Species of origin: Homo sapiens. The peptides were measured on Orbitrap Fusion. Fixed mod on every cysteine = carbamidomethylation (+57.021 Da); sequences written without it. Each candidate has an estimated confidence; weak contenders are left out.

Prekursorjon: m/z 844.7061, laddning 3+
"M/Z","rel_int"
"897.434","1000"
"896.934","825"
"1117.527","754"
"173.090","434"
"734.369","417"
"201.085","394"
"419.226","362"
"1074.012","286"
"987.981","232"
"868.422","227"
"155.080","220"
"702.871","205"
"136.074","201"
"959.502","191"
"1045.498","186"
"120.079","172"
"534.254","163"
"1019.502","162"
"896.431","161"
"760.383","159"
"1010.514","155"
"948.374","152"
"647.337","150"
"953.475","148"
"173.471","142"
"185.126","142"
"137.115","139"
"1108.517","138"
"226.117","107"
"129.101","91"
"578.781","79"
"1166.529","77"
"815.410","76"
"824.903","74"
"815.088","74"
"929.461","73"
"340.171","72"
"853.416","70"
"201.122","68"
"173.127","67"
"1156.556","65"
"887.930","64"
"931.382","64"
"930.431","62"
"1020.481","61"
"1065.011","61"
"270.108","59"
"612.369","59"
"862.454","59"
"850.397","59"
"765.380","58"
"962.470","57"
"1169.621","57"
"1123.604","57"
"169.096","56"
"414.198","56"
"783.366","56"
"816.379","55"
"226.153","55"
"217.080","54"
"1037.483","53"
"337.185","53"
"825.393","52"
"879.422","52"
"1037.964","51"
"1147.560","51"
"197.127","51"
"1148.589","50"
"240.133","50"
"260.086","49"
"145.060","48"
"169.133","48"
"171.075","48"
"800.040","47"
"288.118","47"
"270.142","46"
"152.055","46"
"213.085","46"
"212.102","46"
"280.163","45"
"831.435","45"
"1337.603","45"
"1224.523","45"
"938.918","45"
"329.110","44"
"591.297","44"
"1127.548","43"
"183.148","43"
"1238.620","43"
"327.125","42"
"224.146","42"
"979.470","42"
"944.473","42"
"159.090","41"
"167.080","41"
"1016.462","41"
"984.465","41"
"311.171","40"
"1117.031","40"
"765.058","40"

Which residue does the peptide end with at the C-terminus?
The residue is arginine (R).

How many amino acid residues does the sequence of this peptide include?
Its length is 22 residues.

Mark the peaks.
185.126 -> y1, 419.226 -> y3, 534.254 -> y4, 647.337 -> y5, 734.369 -> y6, 897.434 -> y7, 1010.514 -> y8, 1123.604 -> y9, 1238.620 -> y10, 702.871 -> y11^2, 760.383 -> y12^2, 824.903 -> y13^2, 868.422 -> y14^2, 896.934 -> y15^2, 953.475 -> y16^2, 201.085 -> b2, 288.118 -> b3, 879.422 -> y7-18, 887.930 -> y15-18^2, 944.473 -> y16-18^2, 987.981 -> y17-98^2, 1045.498 -> y18-98^2, 1074.012 -> y19-98^2, 1117.527 -> y20-98^2, 270.108 -> b3-18, 327.125 -> b4-18, 173.090 -> a2, 145.060 -> internal-SG, 173.127 -> internal-SI-28, 201.122 -> internal-SI, 217.080 -> internal-ES, 260.086 -> internal-SGD, 136.074 -> immonium Y, 825.393 -> y13^2 M+1

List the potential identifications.
AESGDS(+79.97)LGSEDR(+10.01)DLLYSIDAYR(+10.01)
Match probability: 0.99

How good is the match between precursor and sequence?
The calculated value is m/z 844.7062, and the resulting error is -0.1 ppm.

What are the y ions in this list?
y1, y3, y4, y5, y6, y7, y8, y9, y10, y11, y12, y13, y14, y15 and y16.

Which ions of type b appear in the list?
b2 and b3.